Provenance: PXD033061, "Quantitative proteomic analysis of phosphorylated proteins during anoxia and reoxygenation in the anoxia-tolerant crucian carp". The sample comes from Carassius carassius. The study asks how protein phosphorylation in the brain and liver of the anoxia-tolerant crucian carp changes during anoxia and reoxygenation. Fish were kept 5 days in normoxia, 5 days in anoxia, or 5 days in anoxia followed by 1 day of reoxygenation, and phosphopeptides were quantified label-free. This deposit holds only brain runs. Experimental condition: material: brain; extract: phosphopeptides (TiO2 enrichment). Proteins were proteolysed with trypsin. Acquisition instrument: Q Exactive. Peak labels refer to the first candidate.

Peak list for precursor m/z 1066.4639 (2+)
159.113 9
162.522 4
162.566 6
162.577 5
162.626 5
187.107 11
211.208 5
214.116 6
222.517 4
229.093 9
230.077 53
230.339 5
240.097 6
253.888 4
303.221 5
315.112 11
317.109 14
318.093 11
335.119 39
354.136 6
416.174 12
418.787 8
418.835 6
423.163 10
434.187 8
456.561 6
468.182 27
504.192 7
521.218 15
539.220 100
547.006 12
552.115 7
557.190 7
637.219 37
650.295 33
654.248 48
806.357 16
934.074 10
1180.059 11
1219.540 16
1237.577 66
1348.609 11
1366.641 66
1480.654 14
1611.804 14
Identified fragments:
y3 +NDS: 335.119
y4 +V: 434.187
y5 +S: 521.218
b2 +[Gln->pyro-Glu]-QQ: 240.097
b4 +GG: 354.136
b5 +N: 468.182
b6 +A: 539.220
b7 +D: 654.248
b12: 1237.577
b14 +EN: 1480.654
b15++ +M: 806.357
y3-H2O: 317.109
y3-NH3: 318.093
y4-H2O: 416.174
y5-NH3: 504.192
b7-NH3: 637.219
b13-H2O: 1348.609
internal SV-CO: 159.113
internal SV: 187.107
internal VN: 214.116
internal GGN: 229.093
internal ND: 230.077
Putative peptide: [Gln->pyro-Glu]-QQGGNADLENKVENMSVNDS
Match confidence: 0.99
Molecular formula: C84H134N26O37S
Theoretical neutral mass: 2130.9124 Da
Error: +0.4 ppm
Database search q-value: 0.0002
Measured neutral mass: 2130.913 Da
Order not shown by the fragments: Q1-Q2, L8-V12, E13-N14, N18-S20